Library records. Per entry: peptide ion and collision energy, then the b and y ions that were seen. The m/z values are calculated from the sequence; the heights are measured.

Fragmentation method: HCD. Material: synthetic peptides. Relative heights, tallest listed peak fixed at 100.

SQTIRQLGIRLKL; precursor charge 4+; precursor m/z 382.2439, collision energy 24
#1 132.102 (7) y1
#2 187.144 (2) y3 2+
#3 216.098 (11) b2
#4 350.247 (2) y6 2+
#5 403.943 (8) y10 3+
#6 437.626 (100) y11 3+
#7 465.625 (3) b12 3+
#8 480.312 (10) y12 3+
#9 499.293 (2) b9 2+
#10 529.382 (1) y4
#11 548.869 (5) y9 2+
#12 605.411 (2) y10 2+
#13 699.488 (4) y6

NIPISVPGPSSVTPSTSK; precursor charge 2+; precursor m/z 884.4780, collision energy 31
#1 228.134 (8) b2
#2 325.187 (5) b3
#3 438.271 (2) b4
#4 495.759 (2) y10 2+
#5 519.277 (15) y5
#6 572.796 (9) y12 2+
#7 620.325 (10) y6
#8 622.330 (3) y13 2+
#9 624.372 (2) b6
#10 770.914 (3) y16 2+
#11 806.425 (2) y8
#12 893.457 (2) y9
#13 990.510 (6) y10
#14 1047.532 (5) y11
#15 1144.584 (100) y12
#16 1243.653 (4) y13
#17 1330.685 (7) y14
#18 1443.769 (1) y15
#19 1540.822 (5) y16

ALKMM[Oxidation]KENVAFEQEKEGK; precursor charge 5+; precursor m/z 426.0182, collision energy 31
#1 147.113 (34) y1
#2 185.128 (19) b2
#3 204.134 (39) y2
#4 313.223 (7) b3
#5 332.166 (5) y8 3+
#6 333.177 (18) y3
#7 359.690 (8) y6 2+
#8 360.201 (6) b6 2+
#9 424.211 (22) y7 2+
#10 424.722 (20) b7 2+
#11 461.272 (24) y4
#12 481.744 (73) b8 2+
#13 497.746 (100) y8 2+
#14 531.278 (20) b9 2+
#15 533.264 (31) y9 2+
#16 566.796 (3) b10 2+
#17 590.314 (25) y5
#18 718.373 (32) y6
#19 719.394 (12) b6
#20 847.416 (24) y7
#21 848.437 (14) b7

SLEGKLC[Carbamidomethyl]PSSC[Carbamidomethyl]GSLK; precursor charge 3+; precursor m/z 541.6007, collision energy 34
#1 147.113 (12) y1
#2 201.123 (36) b2
#3 258.145 (1) b5 2+
#4 260.197 (5) y2
#5 330.166 (2) b3
#6 347.229 (3) y3
#7 404.250 (9) y4
#8 418.203 (9) y8 2+
#9 498.218 (3) y9 2+
#10 515.282 (1) b5
#11 564.281 (11) y5
#12 618.807 (11) y11 2+
#13 628.366 (2) b6
#14 647.318 (22) y12 2+
#15 651.313 (21) y6
#16 711.839 (33) y13 2+
#17 738.345 (16) y7
#18 768.381 (1) y14 2+
#19 788.397 (3) b7
#20 835.398 (100) y8
#21 995.428 (42) y9
#22 1108.513 (20) y10
#23 1276.566 (1) b12

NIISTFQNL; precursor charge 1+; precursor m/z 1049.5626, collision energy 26
#1 132.102 (3) y1
#2 228.134 (91) b2
#3 246.145 (14) y2
#4 341.218 (100) b3
#5 374.203 (45) y3
#6 428.250 (32) b4
#7 521.272 (48) y4
#8 529.298 (19) b5
#9 622.320 (33) y5
#10 676.366 (37) b6
#11 709.352 (52) y6
#12 804.425 (51) b7
#13 822.436 (47) y7
#14 918.468 (32) b8

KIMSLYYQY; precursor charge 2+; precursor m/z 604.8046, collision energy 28
#1 182.081 (45) y1
#2 242.186 (3) b2
#3 310.140 (20) y2
#4 368.707 (1) b6 2+
#5 373.227 (11) b3
#6 450.238 (3) b7 2+
#7 460.259 (3) b4
#8 473.203 (8) y3
#9 573.343 (29) b5
#10 636.266 (3) y4
#11 736.406 (100) b6
#12 899.470 (47) b7
#13 1027.528 (28) b8